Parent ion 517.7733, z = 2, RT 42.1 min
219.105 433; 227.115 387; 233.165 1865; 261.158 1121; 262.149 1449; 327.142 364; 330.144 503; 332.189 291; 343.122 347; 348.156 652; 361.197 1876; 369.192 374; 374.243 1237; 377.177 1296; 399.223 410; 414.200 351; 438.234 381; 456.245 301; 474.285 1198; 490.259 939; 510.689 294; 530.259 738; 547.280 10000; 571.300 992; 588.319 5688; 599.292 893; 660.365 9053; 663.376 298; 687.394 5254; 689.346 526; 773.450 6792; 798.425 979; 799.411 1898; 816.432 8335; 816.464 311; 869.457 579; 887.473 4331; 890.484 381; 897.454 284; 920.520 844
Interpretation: FAEVNLWR
P(correct): 0.99
Other candidates: none in contention
Modifications: none
Elemental formula: C49H71N13O12
Monoisotopic mass: 1033.5345 Da
Matched intensity: 44%
Bond coverage: 6 of 7
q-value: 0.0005
Taxon: Caulobacter vibrioides
Specificity: one end was not made by the enzyme
Order not shown by the fragments: W7-R8
What each peak is:
- y2, 361.197
- y3, 474.285
- y4, 588.319
- y5, 687.394
- y6, 816.432
- y7, 887.473
- b3, 348.156
- y4-NH3, 571.300
- y6-H2O, 798.425
- y6-NH3, 799.411
- y7-H2O, 869.457
- b3-H2O, 330.144
- int(AEVN), 414.200
- int(EVNL), 456.245

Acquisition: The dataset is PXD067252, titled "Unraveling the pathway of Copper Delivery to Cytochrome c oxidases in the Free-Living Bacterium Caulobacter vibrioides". Sampled organism(s): Caulobacter vibrioides NA1000. Sample conditions: strain: NA1000; material: whole cells. The proteins were cleaved with trypsin. Instrument = timsTOF Pro.